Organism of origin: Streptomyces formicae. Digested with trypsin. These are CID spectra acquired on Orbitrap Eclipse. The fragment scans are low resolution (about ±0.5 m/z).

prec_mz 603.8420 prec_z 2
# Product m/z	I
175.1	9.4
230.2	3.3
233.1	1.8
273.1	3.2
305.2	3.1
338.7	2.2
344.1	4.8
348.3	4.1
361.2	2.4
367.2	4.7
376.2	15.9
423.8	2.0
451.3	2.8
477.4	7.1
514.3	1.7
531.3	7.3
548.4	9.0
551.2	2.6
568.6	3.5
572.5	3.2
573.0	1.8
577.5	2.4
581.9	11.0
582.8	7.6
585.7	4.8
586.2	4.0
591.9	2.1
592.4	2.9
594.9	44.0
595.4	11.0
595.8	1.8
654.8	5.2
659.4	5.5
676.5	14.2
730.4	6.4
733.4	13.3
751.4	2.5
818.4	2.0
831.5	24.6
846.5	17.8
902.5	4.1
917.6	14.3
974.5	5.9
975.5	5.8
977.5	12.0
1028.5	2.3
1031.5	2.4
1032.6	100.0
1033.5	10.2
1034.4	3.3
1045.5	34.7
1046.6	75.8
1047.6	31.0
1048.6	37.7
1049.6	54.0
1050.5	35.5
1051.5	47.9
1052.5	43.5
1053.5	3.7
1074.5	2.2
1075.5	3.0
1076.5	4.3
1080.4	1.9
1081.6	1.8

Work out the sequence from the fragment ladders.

Precursor neutral mass is 1205.669 Da (m/z 603.8420, charge state 2+).

y ions in order from the C-terminus, measured from water plus a proton (19.018):
y1 175.1: +156.1 = R
y? 361.2: +186.1 = a gap that may be W, or A + D, or E + G, or S + V (this step gives no order)
y? 531.3: +170.1 = a gap that may be A + V, or G + L/I (this step gives no order)
y? 730.4: +199.1 = a gap that may be A + Q (this step gives no order)
y? 831.5: +101.1 = T
MH+ minus the last y ion: 375.2 = A with the terminal +304.21

b series, read from the N-terminus, beginning at a proton (1.007):
b1 376.2: +375.2 = A with the terminal +304.21
b2 477.4: +101.2 = T
b3 548.4: +71.0 = A
b4 676.5: +128.1 = Q
b5 733.4: +56.9 = G
b6 846.5: +113.1 = L/I
b7 917.6: +71.1 = A
b8 1032.6: +115.0 = D
Mass difference, last b ion to MH+ minus H2O: 156.1 = R

The matching sequence is (tmtpro)-ATAQGLADR, which has a calculated mass of 1205.669 Da. The steps do not tell L from I, so the letters chosen there are not shown by the ladders.

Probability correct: 0.99
Annotated peaks: 1032.6 [b8], 594.9 [p-H2O(2+)], 831.5 [y8], 846.5 [b6], 376.2 [b1], 917.6 [b7], 676.5 [b4], 733.4 [b5], 1033.5 [b8 isotope], 175.1 [y1], 548.4 [b3], 531.3 [y5], 477.4 [b2], 730.4 [y7], 344.1 [y3-NH3], 348.3 [a1], 273.1 [y2-NH3], 361.2 [y3], 514.3 [y5-NH3]